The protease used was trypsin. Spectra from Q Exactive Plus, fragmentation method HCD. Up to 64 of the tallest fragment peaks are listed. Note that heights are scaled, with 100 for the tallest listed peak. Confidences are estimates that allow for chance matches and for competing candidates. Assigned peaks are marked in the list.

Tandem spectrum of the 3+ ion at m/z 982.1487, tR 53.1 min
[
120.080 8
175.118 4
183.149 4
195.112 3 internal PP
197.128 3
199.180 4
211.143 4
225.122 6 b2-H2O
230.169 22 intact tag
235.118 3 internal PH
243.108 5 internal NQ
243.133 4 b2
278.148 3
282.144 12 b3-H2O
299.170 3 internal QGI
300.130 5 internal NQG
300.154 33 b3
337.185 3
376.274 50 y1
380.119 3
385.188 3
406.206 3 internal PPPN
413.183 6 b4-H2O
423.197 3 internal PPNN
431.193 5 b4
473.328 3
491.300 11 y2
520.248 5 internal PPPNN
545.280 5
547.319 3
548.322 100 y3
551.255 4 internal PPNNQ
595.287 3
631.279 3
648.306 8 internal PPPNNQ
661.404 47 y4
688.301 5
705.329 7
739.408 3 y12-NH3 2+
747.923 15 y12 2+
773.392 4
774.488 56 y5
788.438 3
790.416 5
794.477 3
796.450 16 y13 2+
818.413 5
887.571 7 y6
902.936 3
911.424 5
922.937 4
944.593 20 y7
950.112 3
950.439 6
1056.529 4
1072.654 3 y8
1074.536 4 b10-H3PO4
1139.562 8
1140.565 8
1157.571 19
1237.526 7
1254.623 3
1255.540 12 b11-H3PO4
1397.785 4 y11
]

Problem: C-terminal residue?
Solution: Lysine, K.

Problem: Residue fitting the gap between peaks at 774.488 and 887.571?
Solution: Subtraction gives 113.083, which matches the residue mass of leucine or isoleucine (L/I) (113.084).

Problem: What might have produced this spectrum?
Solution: (+42.01)-SLGMLS(+79.97)PHLNT(+79.97)PPPNNQGILIGDK(+229.16), 98%

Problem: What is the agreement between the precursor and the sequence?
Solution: The theoretical m/z is 982.1463, which gives an error of +2.5 ppm.